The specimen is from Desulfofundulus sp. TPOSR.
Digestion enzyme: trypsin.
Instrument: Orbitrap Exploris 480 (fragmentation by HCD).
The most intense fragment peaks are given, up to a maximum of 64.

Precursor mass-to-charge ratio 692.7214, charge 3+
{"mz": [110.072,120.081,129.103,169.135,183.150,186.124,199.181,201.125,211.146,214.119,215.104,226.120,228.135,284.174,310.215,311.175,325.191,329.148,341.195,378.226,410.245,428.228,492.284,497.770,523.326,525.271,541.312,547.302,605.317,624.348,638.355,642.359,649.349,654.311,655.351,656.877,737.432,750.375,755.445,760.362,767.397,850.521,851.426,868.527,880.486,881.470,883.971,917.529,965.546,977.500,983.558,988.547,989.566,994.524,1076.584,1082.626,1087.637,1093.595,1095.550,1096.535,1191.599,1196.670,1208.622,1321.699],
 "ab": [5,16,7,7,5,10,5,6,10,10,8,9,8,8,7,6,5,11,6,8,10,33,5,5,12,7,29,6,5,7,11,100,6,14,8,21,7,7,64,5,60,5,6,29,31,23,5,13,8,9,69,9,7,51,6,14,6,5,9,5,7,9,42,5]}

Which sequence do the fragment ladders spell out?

Neutral mass 2075.142 Da (precursor m/z 692.7214, 3+).

y fragments, read from the C-terminus, starting with one water and one proton (19.018):
y2 284.174: +265.156 = a gap that fits H + K (order open)
y3 341.195: +57.021 = G
y4 428.228: +87.033 = S
y5 541.312: +113.084 = L/I
y6 642.359: +101.047 = T
y7 755.445: +113.086 = L/I
y8 868.527: +113.082 = L/I
y9 983.558: +115.031 = D
y10 1082.626: +99.068 = V
y11 1196.670: +114.044 = N
The last y ion falls 879.48 short of MH+, which corresponds to a stretch of undetermined residues

From a start of one proton (1.007), the b ions read from the N-terminal end:
b2 211.146: +210.139 = a gap that fits L/I + P (order open)
b3 310.215: +99.069 = V
b5 523.326: +213.111 = a gap that fits G + R, or N + V (order open)
b6 638.355: +115.029 = D
b7 767.397: +129.042 = E
b8 880.486: +113.089 = L/I
b9 994.524: +114.038 = N
b10 1093.595: +99.071 = V
b11 1208.622: +115.027 = D
b12 1321.699: +113.077 = L/I

Partial sequence: [gap 210.139]V[gap 213.111]DELNVDLLTLSG[gap 265.156]. Each L may be isoleucine.

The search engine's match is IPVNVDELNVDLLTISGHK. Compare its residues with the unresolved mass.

Gap 210.139 -> IP (210.137)
Gap 213.111 -> NV (213.111)
Gap 265.156 -> HK (265.154)
The whole peptide comes to 2075.126 Da, against 2075.142 measured.

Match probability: 0.95
Ion assignments: 110.072 H immonium, 129.103 y1-H2O, 183.150 a2, 186.124 VN-CO internal, 201.125 IS internal, 211.146 b2, 214.119 VN internal, 215.104 VD internal, 228.135 LN internal, 284.174 y2, 310.215 b3, 311.175 PVN internal, 329.148 NVD internal, 341.195 y3, 378.226 y7^2, 410.245 PVNV internal, 428.228 y4, 492.284 y9^2, 523.326 b5, 525.271 PVNVD internal, 541.312 y5, 624.348 y6-H2O, 638.355 b6, 642.359 y6, 654.311 PVNVDE internal, 737.432 y7-H2O, 750.375 b7-NH3, 755.445 y7, 767.397 b7, 850.521 y8-H2O, 868.527 y8, 880.486 b8, 883.971 y16^2, 965.546 y9-H2O, 977.500 b9-NH3, 983.558 y9, 994.524 b9, 1082.626 y10, 1093.595 b10, 1191.599 b11-NH3, 1196.670 y11, 1208.622 b11, 1321.699 b12